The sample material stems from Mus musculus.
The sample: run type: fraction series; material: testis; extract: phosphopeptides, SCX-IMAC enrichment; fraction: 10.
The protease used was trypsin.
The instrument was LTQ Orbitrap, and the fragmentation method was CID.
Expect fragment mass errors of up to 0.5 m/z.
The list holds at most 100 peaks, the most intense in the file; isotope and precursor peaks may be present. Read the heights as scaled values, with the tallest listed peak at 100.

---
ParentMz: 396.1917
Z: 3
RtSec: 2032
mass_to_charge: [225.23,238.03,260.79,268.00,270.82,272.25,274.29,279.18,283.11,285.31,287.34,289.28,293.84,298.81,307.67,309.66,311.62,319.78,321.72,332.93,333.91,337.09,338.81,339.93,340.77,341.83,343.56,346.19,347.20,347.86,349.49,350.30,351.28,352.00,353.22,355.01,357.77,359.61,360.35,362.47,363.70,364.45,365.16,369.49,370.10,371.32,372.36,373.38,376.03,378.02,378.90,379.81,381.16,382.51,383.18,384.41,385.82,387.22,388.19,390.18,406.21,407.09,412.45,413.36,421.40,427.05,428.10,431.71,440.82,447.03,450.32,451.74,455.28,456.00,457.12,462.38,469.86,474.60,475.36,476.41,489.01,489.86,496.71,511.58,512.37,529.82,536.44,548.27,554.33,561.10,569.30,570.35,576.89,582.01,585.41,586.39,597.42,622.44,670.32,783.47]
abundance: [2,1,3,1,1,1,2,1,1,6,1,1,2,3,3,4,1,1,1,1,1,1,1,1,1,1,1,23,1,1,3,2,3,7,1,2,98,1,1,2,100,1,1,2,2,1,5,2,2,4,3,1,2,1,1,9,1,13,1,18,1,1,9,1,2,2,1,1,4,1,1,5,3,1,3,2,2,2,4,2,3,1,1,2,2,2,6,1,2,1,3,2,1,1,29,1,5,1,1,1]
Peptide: QRLS[+79.9663]FEGAAK [very high]
Modified residues: phosphorylation on S4
Elemental formula: C48H80N15O18P
Monoisotopic mass: 1185.5543 Da
Mass error: -0.9 ppm
Matched intensity: 38%
Source protein: Centromere protein V (Cenpv, Q9CXS4)
Location: 102-111
Taxon: Mus musculus
Peak identities: 346.19 y4, 475.36 y5, 451.74 y8++, 285.31 b2, 421.40 b6++, 307.67 b5-H3PO4++, 372.36 b6-H3PO4++, 412.45 b6-H2O++, 363.70 precursor-H3PO4+++, 390.18 precursor-H2O+++, 476.41 y5 M+1